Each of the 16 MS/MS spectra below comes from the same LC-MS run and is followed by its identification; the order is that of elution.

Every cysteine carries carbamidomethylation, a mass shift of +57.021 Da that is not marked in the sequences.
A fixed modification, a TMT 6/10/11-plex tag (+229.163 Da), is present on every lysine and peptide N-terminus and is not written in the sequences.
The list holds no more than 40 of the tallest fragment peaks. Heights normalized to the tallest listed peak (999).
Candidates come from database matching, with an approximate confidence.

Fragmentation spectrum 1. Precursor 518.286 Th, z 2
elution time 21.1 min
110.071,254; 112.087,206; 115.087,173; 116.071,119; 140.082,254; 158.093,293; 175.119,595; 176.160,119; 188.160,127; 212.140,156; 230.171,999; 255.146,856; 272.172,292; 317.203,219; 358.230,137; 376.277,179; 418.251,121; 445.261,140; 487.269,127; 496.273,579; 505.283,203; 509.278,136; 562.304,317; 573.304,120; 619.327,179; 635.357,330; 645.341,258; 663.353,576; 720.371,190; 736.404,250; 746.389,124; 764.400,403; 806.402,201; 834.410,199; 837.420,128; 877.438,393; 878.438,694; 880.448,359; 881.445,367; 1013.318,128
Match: STSGTTPR
How sure: confident, 99%
Elemental formula: C39[13C]4H75N12[15N]O16 | Specificity: one end was not made by the enzyme
Marked peaks:
112.087: R-NH3 immonium
158.093: y1-NH3
175.119: y1
230.171: cleaved tag
255.146: y2-NH3
272.172: y2
317.203: b1
418.251: b2
487.269: b3-H2O
505.283: b3
509.278: precursor-H2O^2
562.304: b4
635.357: a5
645.341: b5-H2O
663.353: b5
736.404: a6
746.389: b6-H2O
764.400: b6

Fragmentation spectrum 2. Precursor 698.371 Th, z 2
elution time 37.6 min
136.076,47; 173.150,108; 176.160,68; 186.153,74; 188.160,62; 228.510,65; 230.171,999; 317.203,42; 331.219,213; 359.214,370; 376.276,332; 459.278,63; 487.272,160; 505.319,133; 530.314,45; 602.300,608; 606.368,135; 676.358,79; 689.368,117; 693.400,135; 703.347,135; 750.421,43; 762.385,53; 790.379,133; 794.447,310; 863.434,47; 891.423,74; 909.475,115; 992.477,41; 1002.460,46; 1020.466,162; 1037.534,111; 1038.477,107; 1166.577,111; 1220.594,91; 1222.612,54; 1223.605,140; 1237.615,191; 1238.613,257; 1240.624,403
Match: EQDTSTEK
How sure: confident, 99%
Elemental formula: C52[13C]8H100N12[15N]2O23 | Specificity: one end was not made by the enzyme
Marked peaks:
230.171: cleaved tag
331.219: a1
359.214: b1
376.276: y1
459.278: a2
487.272: b2
505.319: y2
602.300: b3
606.368: y3
689.368: precursor-H2O^2
693.400: y4
703.347: b4
762.385: a5
790.379: b5
794.447: y5
863.434: a6
891.423: b6
909.475: y6
992.477: a7
1002.460: b7-H2O
1020.466: b7
1037.534: y7

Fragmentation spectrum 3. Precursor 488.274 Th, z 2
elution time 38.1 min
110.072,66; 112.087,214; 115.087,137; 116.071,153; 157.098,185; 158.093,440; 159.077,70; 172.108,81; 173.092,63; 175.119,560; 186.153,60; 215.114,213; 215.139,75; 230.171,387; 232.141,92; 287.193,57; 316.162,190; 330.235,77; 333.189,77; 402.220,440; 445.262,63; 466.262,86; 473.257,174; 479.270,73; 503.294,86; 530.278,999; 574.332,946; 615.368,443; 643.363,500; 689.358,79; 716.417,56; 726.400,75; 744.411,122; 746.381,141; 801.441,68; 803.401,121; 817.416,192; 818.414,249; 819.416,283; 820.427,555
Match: GDAGLTGR
How sure: confident, 99%
Elemental formula: C37[13C]4H71N12[15N]O14 | Specificity: one end was not made by the enzyme
Marked peaks:
112.087: R-NH3 immonium
158.093: y1-NH3
159.077: int TG
175.119: y1
215.114: y2-NH3
215.139: int LT
230.171: cleaved tag
232.141: y2
287.193: b1
316.162: y3-NH3
333.189: y3
402.220: b2
445.262: a3
473.257: b3
479.270: precursor-H2O^2
503.294: y5
530.278: b4
574.332: y6
615.368: a5
643.363: b5
689.358: y7
716.417: a6
726.400: b6-H2O
744.411: b6

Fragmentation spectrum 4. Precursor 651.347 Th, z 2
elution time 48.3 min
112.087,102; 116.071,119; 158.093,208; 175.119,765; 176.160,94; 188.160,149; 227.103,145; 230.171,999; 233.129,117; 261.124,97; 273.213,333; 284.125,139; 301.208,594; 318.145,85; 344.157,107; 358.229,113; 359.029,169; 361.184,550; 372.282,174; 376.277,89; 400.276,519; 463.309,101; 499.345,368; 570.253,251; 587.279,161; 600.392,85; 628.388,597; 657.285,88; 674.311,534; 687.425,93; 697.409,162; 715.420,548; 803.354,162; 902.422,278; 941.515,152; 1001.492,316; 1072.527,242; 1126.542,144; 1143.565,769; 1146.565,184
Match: AVVESPEGER
How sure: confident, 99%
Elemental formula: C52[13C]4H93N14[15N]O20 | Specificity: one end was not made by the enzyme
Marked peaks:
112.087: R-NH3 immonium
158.093: y1-NH3
175.119: y1
227.103: int PE
230.171: cleaved tag
273.213: a1
284.125: int PEG
301.208: b1
344.157: y3-NH3
361.184: y3
372.282: a2
400.276: b2
499.345: b3
570.253: y5-NH3
587.279: y5
600.392: a4
628.388: b4
657.285: y6-NH3
674.311: y6
687.425: a5
697.409: b5-H2O
715.420: b5
803.354: y7
902.422: y8
941.515: b7
1001.492: y9

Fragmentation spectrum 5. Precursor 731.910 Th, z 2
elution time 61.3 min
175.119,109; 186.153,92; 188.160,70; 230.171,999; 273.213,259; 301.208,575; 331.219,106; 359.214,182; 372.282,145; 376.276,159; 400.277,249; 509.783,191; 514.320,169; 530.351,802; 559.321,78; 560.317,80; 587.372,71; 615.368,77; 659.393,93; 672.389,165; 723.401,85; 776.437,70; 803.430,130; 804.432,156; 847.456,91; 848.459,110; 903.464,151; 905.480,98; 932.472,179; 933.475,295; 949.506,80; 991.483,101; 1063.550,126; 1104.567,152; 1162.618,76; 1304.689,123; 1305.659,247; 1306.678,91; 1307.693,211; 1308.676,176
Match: AVNTGMEPGK with an M+1 precursor
How sure: confident, 99%
Elemental formula: C57[13C]8H110N14[15N]2O19S
Marked peaks:
230.171: cleaved tag
273.213: a1
301.208: b1
372.282: a2
376.276: y1
400.277: b2
514.320: b3
530.351: y3
587.372: a4
615.368: b4
659.393: y4
672.389: b5
803.430: b6
804.432: b6 M+1
847.456: y6
848.459: y6 M+1
932.472: b7
933.475: b7 M+1

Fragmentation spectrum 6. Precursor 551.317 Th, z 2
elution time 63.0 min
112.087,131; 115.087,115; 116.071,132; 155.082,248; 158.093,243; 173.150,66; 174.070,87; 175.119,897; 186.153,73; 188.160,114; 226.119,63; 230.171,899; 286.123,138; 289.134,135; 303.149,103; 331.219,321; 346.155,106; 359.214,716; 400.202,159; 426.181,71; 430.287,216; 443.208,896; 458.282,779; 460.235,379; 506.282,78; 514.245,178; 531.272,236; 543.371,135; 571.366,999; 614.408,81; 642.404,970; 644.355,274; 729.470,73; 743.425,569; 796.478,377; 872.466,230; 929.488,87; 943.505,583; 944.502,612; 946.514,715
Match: EVIAPGMR
How sure: confident, 99%
Elemental formula: C45[13C]4H85N12[15N]O13S | Specificity: one end was not made by the enzyme
Marked peaks:
112.087: R-NH3 immonium
155.082: int PG
158.093: y1-NH3
175.119: y1
226.119: int APG
230.171: cleaved tag
286.123: int PGM
289.134: y2-NH3
331.219: a1
346.155: y3-NH3
359.214: b1
430.287: a2
443.208: y4-NH3
458.282: b2
460.235: y4
514.245: y5-NH3
531.272: y5
543.371: a3
571.366: b3
614.408: a4
642.404: b4
644.355: y6
743.425: y7
796.478: b6

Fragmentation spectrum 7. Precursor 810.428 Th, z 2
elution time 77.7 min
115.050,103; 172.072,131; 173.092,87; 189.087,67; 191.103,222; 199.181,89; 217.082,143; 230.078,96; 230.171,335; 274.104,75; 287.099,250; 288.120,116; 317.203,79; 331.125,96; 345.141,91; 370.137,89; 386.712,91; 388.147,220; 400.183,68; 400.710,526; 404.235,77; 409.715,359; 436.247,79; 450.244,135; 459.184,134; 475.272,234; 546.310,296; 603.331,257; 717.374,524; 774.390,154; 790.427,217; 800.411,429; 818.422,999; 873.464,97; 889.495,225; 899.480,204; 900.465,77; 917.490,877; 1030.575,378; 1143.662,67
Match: SSAAGNTVIIGGGDTA
How sure: confident, 99%
Elemental formula: C64[13C]4H115N18[15N]O26 | Specificity: one end was not made by the enzyme
Marked peaks:
115.050: int GG
172.072: int GN
173.092: y2-H2O
189.087: int DT-CO
191.103: y2
217.082: int DT
230.078: int GGD
230.171: cleaved tag
274.104: int GDT
287.099: int GGGD
288.120: y3-H2O
317.203: b1
331.125: int GGDT
345.141: y4-H2O
404.235: b2
459.184: y6-H2O
475.272: b3
546.310: b4
603.331: b5
717.374: b6
790.427: a7
800.411: b7-H2O
818.422: b7
889.495: a8
899.480: b8-H2O
900.465: b8-NH3
917.490: b8
1030.575: b9
1143.662: b10

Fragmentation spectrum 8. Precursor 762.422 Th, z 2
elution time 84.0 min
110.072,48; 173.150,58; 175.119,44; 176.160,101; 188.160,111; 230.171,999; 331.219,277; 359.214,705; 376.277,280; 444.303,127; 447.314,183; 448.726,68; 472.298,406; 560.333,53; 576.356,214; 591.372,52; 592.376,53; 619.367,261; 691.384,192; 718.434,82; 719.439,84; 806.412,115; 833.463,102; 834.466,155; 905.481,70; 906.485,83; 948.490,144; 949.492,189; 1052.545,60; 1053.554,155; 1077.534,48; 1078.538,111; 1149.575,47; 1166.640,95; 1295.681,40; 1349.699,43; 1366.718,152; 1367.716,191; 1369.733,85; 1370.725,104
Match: EIFVDDEAK
How sure: confident, 99%
Elemental formula: C63[13C]8H112N12[15N]2O22 | Specificity: one end was not made by the enzyme
Marked peaks:
230.171: cleaved tag
331.219: a1
359.214: b1
376.277: y1
444.303: a2
447.314: y2
472.298: b2
576.356: y3
591.372: a3
619.367: b3
691.384: y4
718.434: b4
806.412: y5
833.463: b5
905.481: y6
948.490: b6
1052.545: y7
1077.534: b7

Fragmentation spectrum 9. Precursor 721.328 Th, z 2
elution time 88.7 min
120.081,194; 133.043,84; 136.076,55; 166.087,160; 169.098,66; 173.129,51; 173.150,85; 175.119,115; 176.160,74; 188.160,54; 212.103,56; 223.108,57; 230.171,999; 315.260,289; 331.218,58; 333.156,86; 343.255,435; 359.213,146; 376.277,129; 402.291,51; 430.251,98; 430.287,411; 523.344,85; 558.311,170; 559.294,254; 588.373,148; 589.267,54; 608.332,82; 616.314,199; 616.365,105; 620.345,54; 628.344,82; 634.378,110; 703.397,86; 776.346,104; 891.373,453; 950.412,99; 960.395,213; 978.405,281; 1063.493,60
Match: EAEGCDSLQGF
How sure: confident, 99%
Elemental formula: C57[13C]4H93N14[15N]O23S | Specificity: one end was not made by the enzyme
Marked peaks:
120.081: F immonium
133.043: C(cam) immonium
166.087: y1
223.108: y2
230.171: cleaved tag
331.218: a1
333.156: y3-H2O
359.213: b1
430.251: b2
559.294: b3
616.314: b4
776.346: b5
891.373: b6
950.412: a7
960.395: b7-H2O
978.405: b7

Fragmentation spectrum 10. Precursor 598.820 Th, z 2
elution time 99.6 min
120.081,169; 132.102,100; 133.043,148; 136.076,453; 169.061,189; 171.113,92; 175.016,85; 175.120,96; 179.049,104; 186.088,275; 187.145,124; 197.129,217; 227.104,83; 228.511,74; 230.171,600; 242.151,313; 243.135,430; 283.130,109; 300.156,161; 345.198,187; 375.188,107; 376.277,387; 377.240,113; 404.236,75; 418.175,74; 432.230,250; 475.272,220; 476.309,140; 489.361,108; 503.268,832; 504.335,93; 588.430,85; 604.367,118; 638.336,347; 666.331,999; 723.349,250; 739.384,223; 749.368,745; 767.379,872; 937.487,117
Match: DSAYTLGQL
How sure: confident, 99%
Elemental formula: C50[13C]4H86N11[15N]O18 | Specificity: one end was not made by the enzyme
Marked peaks:
132.102: y1
136.076: Y immonium
171.113: int LG
186.088: int GQ
230.171: cleaved tag
242.151: y2-H2O
243.135: y2-NH3
300.156: y3-NH3
345.198: b1
404.236: a2
432.230: b2
475.272: a3
503.268: b3
638.336: a4
666.331: b4
739.384: a5
749.368: b5-H2O
767.379: b5
937.487: b7

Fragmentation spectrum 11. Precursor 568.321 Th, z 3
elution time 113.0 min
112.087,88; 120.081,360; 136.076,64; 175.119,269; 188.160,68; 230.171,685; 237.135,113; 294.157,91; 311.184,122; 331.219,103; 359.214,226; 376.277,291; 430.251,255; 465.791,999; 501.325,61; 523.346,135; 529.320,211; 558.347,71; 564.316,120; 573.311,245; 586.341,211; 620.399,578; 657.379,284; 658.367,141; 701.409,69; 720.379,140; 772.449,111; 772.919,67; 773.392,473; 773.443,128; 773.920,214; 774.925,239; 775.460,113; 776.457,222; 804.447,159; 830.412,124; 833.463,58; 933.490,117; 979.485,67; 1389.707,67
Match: EAVEDGPRPFK
How sure: confident, 99%
Elemental formula: C71[13C]8H125N17[15N]2O22 | Specificity: one end was not made by the enzyme
Marked peaks:
112.087: R-NH3 immonium
120.081: F immonium
230.171: cleaved tag
311.184: int GPR
331.219: a1
359.214: b1
376.277: y1
430.251: b2
465.791: y6^2
501.325: a3
523.346: y2
529.320: b3
620.399: y3
658.367: b4
773.392: b5
830.412: b6

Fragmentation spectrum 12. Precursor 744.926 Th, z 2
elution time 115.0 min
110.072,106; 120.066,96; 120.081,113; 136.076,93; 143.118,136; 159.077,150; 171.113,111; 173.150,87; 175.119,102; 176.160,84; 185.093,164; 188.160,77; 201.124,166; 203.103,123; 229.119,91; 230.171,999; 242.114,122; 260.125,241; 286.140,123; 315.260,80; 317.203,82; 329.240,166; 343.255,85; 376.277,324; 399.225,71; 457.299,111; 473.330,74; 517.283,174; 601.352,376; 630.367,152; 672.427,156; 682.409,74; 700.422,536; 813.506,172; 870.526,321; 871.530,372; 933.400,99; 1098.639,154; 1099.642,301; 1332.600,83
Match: VQGSVIGIDLGTT
How sure: confident, 99%
Elemental formula: C62[13C]4H114N15[15N]O22 | Specificity: one end was not made by the enzyme
Marked peaks:
120.066: y1
203.103: y2-H2O
230.171: cleaved tag
260.125: y3-H2O
286.140: int GID
329.240: b1
399.225: int IGID
457.299: b2
601.352: b4
672.427: a5
682.409: b5-H2O
700.422: b5
813.506: b6
870.526: b7
1098.639: b9

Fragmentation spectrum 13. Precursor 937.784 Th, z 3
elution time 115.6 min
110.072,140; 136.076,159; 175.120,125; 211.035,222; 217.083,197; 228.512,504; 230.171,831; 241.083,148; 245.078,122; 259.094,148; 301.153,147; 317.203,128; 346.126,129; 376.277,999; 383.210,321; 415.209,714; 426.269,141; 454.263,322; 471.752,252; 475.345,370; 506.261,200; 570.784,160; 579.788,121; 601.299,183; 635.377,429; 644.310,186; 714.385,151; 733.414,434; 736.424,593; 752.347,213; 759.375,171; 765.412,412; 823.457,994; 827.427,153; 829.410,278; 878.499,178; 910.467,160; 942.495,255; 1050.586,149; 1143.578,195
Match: SHM[Oxidation]LDLSEETDEENISTCVK
How sure: confident, 99%
Elemental formula: C110[13C]8H193N27[15N]2O45S2 | Specificity: one end was not made by the enzyme
Marked peaks:
110.072: H immonium
217.083: int SE
230.171: cleaved tag
241.083: int EE-H2O
245.078: int DE
259.094: int EE
301.153: b3^2
317.203: b1
346.126: int SEE
376.277: y1
415.209: b5^2
426.269: a2
454.263: b2
471.752: b6^2
475.345: y2
506.261: b7-H2O^2
570.784: b8-H2O^2
579.788: b8^2
601.299: b3
635.377: y3
644.310: b9^2
714.385: b4
736.424: y4
752.347: b11^2
765.412: b5-CH4SO
823.457: y5
829.410: b5
878.499: b6-CH4SO
942.495: b6
1050.586: y7

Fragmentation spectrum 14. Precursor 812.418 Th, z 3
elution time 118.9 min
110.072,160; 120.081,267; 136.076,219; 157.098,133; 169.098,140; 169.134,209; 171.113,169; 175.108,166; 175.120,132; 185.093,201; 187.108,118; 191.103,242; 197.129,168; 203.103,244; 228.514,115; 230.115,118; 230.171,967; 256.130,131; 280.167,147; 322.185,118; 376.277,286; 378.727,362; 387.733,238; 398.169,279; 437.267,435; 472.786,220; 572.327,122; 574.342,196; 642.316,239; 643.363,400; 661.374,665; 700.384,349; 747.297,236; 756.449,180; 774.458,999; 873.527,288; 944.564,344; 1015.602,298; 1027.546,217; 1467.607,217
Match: TGSVSIVAAVSPAGGDFSDPVTTA
How sure: probable, 90%
Elemental formula: C103[13C]4H172N25[15N]O38 | Specificity: one end was not made by the enzyme
Marked peaks:
120.081: F immonium
191.103: y2
230.171: cleaved tag
256.130: int SPA
398.169: int PAGGD
574.342: b4
643.363: b5-H2O
661.374: b5
756.449: b6-H2O
774.458: b6
873.527: b7
944.564: b8
1015.602: b9

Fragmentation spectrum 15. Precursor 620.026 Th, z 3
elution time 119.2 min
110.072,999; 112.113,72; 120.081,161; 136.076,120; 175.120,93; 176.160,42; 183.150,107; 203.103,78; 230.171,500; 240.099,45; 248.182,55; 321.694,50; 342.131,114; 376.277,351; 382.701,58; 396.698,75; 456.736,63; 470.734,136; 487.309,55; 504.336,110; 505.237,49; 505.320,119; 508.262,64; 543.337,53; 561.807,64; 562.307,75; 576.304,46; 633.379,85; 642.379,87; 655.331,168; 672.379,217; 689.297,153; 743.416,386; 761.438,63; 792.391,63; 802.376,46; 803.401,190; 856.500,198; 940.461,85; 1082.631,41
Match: AIEEALIQQEQK
How sure: confident, 99%
Elemental formula: C76[13C]8H142N18[15N]2O26 | Specificity: one end was not made by the enzyme
Marked peaks:
230.171: cleaved tag
376.277: y1
487.309: y2-NH3
504.336: y2
543.337: b3
633.379: y3
672.379: b4
743.416: b5
761.438: y4
856.500: b6

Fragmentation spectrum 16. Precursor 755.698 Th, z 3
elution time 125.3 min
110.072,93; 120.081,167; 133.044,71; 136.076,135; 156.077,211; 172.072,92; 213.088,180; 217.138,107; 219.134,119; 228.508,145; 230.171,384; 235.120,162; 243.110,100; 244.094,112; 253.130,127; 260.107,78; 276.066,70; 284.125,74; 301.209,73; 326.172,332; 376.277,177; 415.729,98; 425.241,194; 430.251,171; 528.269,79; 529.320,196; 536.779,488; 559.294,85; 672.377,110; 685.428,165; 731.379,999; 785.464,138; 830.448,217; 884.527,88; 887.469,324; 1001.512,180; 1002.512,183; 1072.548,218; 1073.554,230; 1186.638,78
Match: AEVSDVGNAILDGADCVMLS
How sure: probable, 90%
Elemental formula: C91[13C]4H158N23[15N]O35S2 | Specificity: one end was not made by the enzyme
Marked peaks:
133.044: C(cam) immonium
219.134: y2
230.171: cleaved tag
243.110: int GNA
244.094: int DGA
301.209: b1
430.251: b2
529.320: b3
731.379: b5
830.448: b6
887.469: b7
1001.512: b8
1002.512: b8 M+1
1072.548: b9
1073.554: b9 M+1

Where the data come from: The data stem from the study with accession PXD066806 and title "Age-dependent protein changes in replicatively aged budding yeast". The specimen is from Saccharomyces cerevisiae. The sample: strain: BY4743 (diploid); material: isolated nuclei. Peptides were generated by digestion with trypsin. MS/MS acquired on Q Exactive.